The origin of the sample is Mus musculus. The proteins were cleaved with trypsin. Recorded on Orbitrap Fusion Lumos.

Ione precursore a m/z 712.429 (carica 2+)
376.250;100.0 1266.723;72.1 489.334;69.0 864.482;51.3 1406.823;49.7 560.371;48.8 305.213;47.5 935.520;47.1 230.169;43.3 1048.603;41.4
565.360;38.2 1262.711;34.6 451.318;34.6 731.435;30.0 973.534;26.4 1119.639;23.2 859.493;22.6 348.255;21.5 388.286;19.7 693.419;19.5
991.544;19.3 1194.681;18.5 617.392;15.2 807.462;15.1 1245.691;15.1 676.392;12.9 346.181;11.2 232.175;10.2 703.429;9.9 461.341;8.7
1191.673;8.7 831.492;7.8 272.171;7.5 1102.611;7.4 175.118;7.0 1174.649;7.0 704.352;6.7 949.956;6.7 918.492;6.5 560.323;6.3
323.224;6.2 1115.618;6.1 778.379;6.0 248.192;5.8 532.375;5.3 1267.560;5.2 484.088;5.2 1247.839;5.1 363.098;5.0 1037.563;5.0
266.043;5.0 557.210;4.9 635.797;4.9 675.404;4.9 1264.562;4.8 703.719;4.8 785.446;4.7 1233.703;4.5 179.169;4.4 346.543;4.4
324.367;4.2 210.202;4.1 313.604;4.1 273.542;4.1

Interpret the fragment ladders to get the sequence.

The precursor, m/z 712.429 with charge state 2+, has neutral mass 1422.843 Da.

The y-ion series, read from the C-terminus, with a start of 19.018 (water plus a proton):
y1 451.318: +432.300 = K(+304.21)
y2 565.360: +114.042 = N
y3 693.419: +128.059 = Q
y4 807.462: +114.043 = N
y5 864.482: +57.020 = G
y6 935.520: +71.038 = A
y7 1048.603: +113.083 = L/I
Spacing between the final y ion and MH+: 375.25 = A with the terminal +304.21

In the b series, reading runs from the N-terminus and begins at a proton (1.007):
b1 376.250: +375.243 = A with the terminal +304.21
b2 489.334: +113.084 = L/I
b3 560.371: +71.037 = A
b4 617.392: +57.021 = G
b5 731.435: +114.043 = N
b6 859.493: +128.058 = Q
b7 973.534: +114.041 = N
Final b -> MH+ less water: 432.31 = K(+304.21)

The spectrum is assigned to (tmtpro)-ALAGNQNK(tmtpro), calculated mass 1422.844 Da. Note that the steps do not separate L from I.

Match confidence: 99%
What each peak is: 305.21 -> cleaved tag, 348.26 -> a1, 376.25 -> b1, 451.32 -> y1, 461.34 -> a2, 489.33 -> b2, 532.38 -> a3, 560.37 -> b3, 565.36 -> y2, 617.39 -> b4, 675.40 -> y3-18, 676.39 -> y3-17, 693.42 -> y3, 731.44 -> b5, 807.46 -> y4, 831.49 -> a6, 859.49 -> b6, 864.48 -> y5, 918.49 -> y6-17, 935.52 -> y6, 973.53 -> b7, 1048.60 -> y7